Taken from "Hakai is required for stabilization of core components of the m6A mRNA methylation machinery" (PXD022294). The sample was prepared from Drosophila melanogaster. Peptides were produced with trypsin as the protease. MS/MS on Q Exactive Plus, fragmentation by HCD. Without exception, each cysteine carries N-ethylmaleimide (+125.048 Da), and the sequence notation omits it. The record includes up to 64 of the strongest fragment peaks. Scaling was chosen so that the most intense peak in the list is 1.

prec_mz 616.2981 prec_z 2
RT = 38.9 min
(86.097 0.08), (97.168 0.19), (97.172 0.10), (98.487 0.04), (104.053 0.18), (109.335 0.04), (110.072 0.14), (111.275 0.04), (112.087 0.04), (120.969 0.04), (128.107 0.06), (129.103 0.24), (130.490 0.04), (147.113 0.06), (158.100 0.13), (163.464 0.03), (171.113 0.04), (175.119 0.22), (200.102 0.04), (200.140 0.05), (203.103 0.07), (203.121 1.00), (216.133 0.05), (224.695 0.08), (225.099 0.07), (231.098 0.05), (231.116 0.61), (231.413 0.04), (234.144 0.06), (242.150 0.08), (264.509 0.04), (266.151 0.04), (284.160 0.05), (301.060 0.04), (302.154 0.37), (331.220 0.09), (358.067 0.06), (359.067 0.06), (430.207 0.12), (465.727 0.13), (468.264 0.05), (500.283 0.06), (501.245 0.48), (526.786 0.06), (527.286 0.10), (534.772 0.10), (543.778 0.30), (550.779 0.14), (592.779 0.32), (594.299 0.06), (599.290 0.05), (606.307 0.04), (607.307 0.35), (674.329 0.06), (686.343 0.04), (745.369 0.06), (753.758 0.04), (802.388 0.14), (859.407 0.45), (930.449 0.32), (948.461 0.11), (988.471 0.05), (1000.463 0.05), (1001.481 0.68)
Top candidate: MVAAGGACGNKK (0.99)
Modifications: only the fixed ones | Formula: C50H86N16O16S2 | Mass error: -2.6 ppm | Share of listed intensity explained: 58% | Backbone bonds with an ion: 8 of 11 | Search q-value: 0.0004 | Protein match: Vinculin (Vinc, O46037) | Position in protein: 531-542
Peak assignments:
147.113  y1
674.329  y5
745.369  y6
802.388  y7
859.407  y8
930.449  y9
465.727  y9++
1001.481  y10
501.245  y10++
550.779  y11++
231.116  b2
302.154  b3
430.207  b5
129.103  y1-H2O
203.121  a2
171.113  int(VA)
200.102  int(AAG)
242.150  int(VAA)
104.053  imm. M